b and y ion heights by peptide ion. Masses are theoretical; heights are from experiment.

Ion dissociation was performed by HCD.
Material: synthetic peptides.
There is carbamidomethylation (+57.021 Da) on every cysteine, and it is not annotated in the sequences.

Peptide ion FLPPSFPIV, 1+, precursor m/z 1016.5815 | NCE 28
261.160; 20 b2
328.223; 50 y3
475.292; 30 y4
542.297; 10 b5
659.376; 30 y6
689.366; 160 b6
756.429; 999 y7
899.503; 10 b8

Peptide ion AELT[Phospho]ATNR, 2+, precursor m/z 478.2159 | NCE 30
175.119; 290 y1
201.087; 999 b2
289.162; 100 y2
314.171; 70 b3
378.176; 170 y6^2+
390.210; 539 y3
461.247; 609 y4
642.261; 90 y5
755.345; 110 y6

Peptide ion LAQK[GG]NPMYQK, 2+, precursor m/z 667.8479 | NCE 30
147.113; 210 y1
185.128; 160 b2
275.171; 240 y2
313.187; 110 b3
438.235; 380 y3
511.758; 40 y7^2+
555.325; 160 b4
569.275; 60 y4
575.787; 300 y8^2+
611.306; 420 y9^2+
666.328; 999 y5
669.368; 170 b5
780.371; 639 y6
897.461; 100 b7
1022.509; 509 y7
1060.524; 140 b8
1150.567; 170 y8
1188.583; 60 b9
1221.604; 80 y9

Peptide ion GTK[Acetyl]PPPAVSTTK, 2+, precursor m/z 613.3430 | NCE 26
329.182; 130 b3
400.729; 40 y8^2+
426.235; 20 b4
436.240; 10 y4
449.256; 220 y9^2+
534.308; 180 y10^2+
703.398; 40 y7
800.451; 140 y8
897.504; 999 y9

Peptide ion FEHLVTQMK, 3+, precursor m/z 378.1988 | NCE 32
147.113; 689 y1
207.592; 30 b3^2+
264.134; 20 b4^2+
278.153; 529 y2
313.668; 10 b5^2+
406.212; 110 y3
414.177; 999 b3
428.739; 180 y7^2+
493.260; 70 y8^2+
507.260; 669 y4
527.261; 240 b4
606.328; 380 y5
626.330; 90 b5
719.412; 330 y6
727.377; 20 b6

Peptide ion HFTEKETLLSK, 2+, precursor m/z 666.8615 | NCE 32
147.113; 180 y1
234.145; 599 y2
285.135; 999 b2
347.229; 190 y3
386.182; 70 b3
386.685; 10 b6^2+
437.209; 30 b7^2+
460.313; 70 y4
493.751; 100 b8^2+
515.225; 100 b4
524.798; 20 y9^2+
550.293; 40 b9^2+
561.361; 120 y5
593.809; 40 b10^2+
598.332; 210 y10^2+
643.320; 50 b5
690.403; 90 y6
772.362; 60 b6
818.498; 120 y7
873.410; 60 b7
947.541; 80 y8
986.494; 110 b8
1048.589; 629 y9
1099.578; 160 b9
1186.610; 30 b10
1195.657; 270 y10

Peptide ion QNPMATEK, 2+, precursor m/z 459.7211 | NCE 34
147.113; 619 y1
243.109; 110 b2
276.155; 80 y2
338.670; 410 y6^2+
377.203; 120 y3
448.240; 509 y4
579.281; 330 y5
676.333; 999 y6

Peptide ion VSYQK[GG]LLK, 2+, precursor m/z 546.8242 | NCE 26
147.113; 460 y1
187.108; 440 b2
260.197; 250 y2
372.242; 20 y5^2+
373.281; 150 y3
453.774; 849 y6^2+
473.771; 20 b7^2+
478.230; 60 b4
497.290; 639 y7^2+
615.419; 430 y4
720.367; 80 b5
743.477; 549 y5
833.452; 180 b6
906.541; 999 y6
946.536; 380 b7
993.573; 999 y7

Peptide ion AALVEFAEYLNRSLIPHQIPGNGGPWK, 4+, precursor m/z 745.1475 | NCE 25
143.081; 107 b2
147.113; 18 y1
256.166; 464 b3
355.234; 161 b4
484.277; 71 b5
586.325; 18 y16^3+
624.339; 36 y17^3+
631.345; 36 b6
644.333; 214 y12^2+
689.362; 36 b12^2+
700.875; 18 y13^2+
702.382; 36 b7
715.352; 18 y7
716.388; 54 y19^3+
759.403; 89 y20^3+
783.082; 196 y21^3+
800.933; 18 y15^2+
812.405; 161 y8
832.104; 464 y22^3+
875.119; 999 y23^3+
908.142; 535 y24^3+
925.489; 36 y9
945.836; 161 y25^3+
969.515; 18 y26^3+
1053.548; 36 y10
1287.659; 36 y12